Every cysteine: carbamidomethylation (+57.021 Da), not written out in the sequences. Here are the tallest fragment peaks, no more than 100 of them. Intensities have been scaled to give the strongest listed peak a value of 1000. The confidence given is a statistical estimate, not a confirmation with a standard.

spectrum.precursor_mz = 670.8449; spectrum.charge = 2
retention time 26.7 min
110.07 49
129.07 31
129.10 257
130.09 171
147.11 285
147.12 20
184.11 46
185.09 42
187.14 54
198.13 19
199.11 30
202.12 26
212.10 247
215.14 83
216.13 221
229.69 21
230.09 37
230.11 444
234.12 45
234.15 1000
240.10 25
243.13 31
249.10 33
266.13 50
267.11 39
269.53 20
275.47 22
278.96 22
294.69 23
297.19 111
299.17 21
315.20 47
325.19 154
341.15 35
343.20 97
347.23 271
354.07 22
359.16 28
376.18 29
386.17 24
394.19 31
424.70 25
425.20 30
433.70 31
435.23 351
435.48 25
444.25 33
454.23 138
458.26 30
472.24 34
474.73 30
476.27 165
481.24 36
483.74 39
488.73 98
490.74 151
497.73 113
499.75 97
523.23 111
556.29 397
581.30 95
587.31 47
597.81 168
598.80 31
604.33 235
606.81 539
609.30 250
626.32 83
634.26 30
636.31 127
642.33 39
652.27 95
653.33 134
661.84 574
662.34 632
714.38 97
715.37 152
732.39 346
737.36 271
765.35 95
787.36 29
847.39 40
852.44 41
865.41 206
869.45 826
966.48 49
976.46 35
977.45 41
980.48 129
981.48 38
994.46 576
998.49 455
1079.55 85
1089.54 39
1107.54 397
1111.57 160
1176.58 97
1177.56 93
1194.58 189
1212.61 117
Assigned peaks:
147.11: y1
234.15: y2
347.23: y3
476.27: y4
604.33: y5
732.39: y6
869.45: y7
435.23: y7 2+
998.49: y8
499.75: y8 2+
1111.57: y9
556.29: y9 2+
606.81: y10 2+
642.33: y11 2+
129.07: b2
230.11: b3
343.20: b4
472.24: b5
609.30: b6
737.36: b7
865.41: b8
994.46: b9
497.73: b9 2+
1107.54: b10
1194.58: b11
129.10: y1-H2O
130.09: y1-NH3
216.13: y2-H2O
458.26: y4-H2O
587.31: y5-NH3
714.38: y6-H2O
715.37: y6-NH3
980.48: y8-H2O
981.48: y8-NH3
490.74: y8-H2O 2+
597.81: y10-H2O 2+
212.10: b3-H2O
325.19: b4-H2O
454.23: b5-H2O
424.70: b8-NH3 2+
976.46: b9-H2O
488.73: b9-H2O 2+
1089.54: b10-H2O
1176.58: b11-H2O
202.12: a3
315.20: a4
444.25: a5
581.30: a6
1079.55: a10
661.84: parent-H2O 2+
662.34: parent-NH3 2+
187.14: internal TL-CO
215.14: internal TL
243.13: internal LE
249.10: internal EH-H2O
266.13: internal HQ
267.11: internal EH
386.17: internal QQE
394.19: internal HQQ
481.24: internal TLEH
523.23: internal EHQQ
110.07: Imm-H
Candidates:
#1 GATLEHQQEISK (prob. 99%)
Modified residues: none
Calculated mass: 1339.6732 Da
Explained intensity: 87%
Observed mass: 1339.675 Da
Order not shown by the fragments: none

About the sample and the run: Derived from Homo sapiens. Peptides were fragmented with HCD.